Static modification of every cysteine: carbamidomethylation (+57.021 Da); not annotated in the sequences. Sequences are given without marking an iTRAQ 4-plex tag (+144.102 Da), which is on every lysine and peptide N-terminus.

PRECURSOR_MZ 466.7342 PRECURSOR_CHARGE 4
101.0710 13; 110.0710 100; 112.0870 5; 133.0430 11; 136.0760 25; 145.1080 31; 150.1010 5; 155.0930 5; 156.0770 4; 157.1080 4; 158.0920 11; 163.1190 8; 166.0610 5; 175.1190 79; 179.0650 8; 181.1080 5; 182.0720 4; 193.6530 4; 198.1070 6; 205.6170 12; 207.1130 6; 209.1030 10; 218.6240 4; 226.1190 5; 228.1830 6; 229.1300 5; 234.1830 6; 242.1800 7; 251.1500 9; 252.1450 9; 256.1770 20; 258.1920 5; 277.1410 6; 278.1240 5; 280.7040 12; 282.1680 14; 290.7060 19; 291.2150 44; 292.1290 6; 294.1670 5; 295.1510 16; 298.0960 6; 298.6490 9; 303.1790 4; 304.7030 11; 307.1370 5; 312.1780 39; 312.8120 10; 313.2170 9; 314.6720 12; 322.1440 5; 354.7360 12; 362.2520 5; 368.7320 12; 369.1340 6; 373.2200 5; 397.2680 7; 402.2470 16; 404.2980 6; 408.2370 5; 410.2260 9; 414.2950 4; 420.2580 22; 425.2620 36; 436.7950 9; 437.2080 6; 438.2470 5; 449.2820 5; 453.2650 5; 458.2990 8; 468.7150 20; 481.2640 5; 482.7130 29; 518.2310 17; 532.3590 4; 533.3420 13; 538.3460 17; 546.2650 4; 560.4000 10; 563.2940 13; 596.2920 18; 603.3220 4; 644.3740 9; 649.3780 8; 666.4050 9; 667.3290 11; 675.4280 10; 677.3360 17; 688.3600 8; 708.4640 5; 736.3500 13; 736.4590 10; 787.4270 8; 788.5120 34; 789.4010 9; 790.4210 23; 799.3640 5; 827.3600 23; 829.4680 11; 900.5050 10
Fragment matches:
  110.0710 immonium H
  175.1190 y1
  312.1780 y2
  425.2620 y3
  145.1080 cleaved tag
  482.7130 b7^2
  136.0760 immonium Y
  827.3600 b6
  596.2920 b4
  518.2310 b8^2
  538.3460 y4
  295.1510 y2-NH3
  282.1680 b1
  101.0710 immonium Q
  205.6170 b2^2
  667.3290 b5
  158.0920 y1-NH3
  133.0430 immonium C(cam)
  829.4680 y6
  209.1030 int. HA
  900.5050 y7
  298.6490 b4^2
  666.4050 y5
  410.2260 b2
  251.1500 int. IH
  649.3780 y5-NH3
  369.1340 int. ACH
  298.0960 int. CH
  292.1290 int. YQ
  799.3640 a6
  453.2650 a3
  294.1670 y2-H2O
  181.1080 int. HA-CO
  481.2640 b3
  408.2370 y3-NH3
  112.0870 immonium R-NH3
  322.1440 b7^3
  157.1080 y1-H2O
First choice: HQADACHAYQIIHR
Estimated confidence: 0.99
Chemical formula: C77[13C]3H122N27[15N]O22S
Matched intensity: 52%
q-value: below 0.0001
Protein match: Legumain (Lgmn, O89017)
Residues: 47-60
Residues the ladder does not order: none

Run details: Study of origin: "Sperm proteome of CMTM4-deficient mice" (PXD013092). The origin of the sample is Mus musculus. Digestion was done with trypsin. Analysis was carried out on Q Exactive.